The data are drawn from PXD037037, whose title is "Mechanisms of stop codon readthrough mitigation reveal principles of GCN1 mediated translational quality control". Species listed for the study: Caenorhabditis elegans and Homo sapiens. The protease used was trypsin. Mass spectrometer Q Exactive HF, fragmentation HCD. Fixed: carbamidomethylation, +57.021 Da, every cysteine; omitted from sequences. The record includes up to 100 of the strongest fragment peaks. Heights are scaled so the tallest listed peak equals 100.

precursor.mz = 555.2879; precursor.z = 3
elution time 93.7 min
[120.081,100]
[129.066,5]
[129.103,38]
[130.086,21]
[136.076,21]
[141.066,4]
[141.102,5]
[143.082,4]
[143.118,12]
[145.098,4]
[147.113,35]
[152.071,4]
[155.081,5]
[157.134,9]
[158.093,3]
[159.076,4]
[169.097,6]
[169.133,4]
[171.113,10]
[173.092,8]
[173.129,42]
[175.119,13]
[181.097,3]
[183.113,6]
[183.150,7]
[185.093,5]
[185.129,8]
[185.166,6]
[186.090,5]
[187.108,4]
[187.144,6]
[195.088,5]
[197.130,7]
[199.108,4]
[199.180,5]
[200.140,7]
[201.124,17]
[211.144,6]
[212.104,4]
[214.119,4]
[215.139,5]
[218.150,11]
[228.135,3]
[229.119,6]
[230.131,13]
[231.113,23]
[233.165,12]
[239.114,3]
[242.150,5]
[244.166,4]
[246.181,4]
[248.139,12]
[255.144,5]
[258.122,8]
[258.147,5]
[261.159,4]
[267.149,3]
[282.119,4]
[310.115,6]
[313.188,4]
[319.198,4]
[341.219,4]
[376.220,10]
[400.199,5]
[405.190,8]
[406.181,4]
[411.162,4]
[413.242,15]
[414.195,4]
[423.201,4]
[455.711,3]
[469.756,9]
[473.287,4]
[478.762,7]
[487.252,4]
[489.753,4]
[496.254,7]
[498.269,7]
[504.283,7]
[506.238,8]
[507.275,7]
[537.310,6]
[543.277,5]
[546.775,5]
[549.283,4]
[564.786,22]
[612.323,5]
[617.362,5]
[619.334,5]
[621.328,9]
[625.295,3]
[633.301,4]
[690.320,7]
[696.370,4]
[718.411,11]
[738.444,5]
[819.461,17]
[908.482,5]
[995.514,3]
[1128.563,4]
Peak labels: 147.113 = y1, 218.150 = y2, 319.198 = y3, 376.220 = y4, 504.283 = y5, 617.362 = y6, 718.411 = y7, 819.461 = y8, 478.762 = y9^2+, 507.275 = y10^2+, 1128.563 = y11, 564.786 = y11^2+, 621.328 = y12^2+, 423.201 = b3, 129.103 = y1-18, 130.086 = y1-17, 200.140 = y2-18, 201.124 = y2-17, 487.252 = y5-17, 469.756 = y9-18^2+, 498.269 = y10-18^2+, 612.323 = y12-18^2+, 258.122 = b2-18, 405.190 = b3-18, 406.181 = b3-17, 633.301 = b5-18, 690.320 = b6-18, 414.195 = b7-18^2+, 248.139 = a2, 549.283 = p-18^3+, 141.066 = int GT-18, 145.098 = int TA-28, 155.081 = int TA-18, 159.076 = int GT, 173.092 = int TA, 187.144 = int TL-28, 195.088 = int GH, 197.130 = int TL-18, 215.139 = int TL, 229.119 = int LN(deam), 233.165 = int FL-28, 239.114 = int HT, 242.150 = int LQ, 261.159 = int FL, 310.115 = int N(deam)GH, 411.162 = int N(deam)GHT, 120.081 = F immonium
Matches:
  QFFLN(deam)GHTTLQGTAK [0.99]
Formula: C75H114N20O23
Monoisotopic mass: 1662.8366 Da
Precursor error: +3.2 ppm
Explained intensity: 58%
Bonds covered: 12 of 14
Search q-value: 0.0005
Order not shown by the fragments: Q1-F3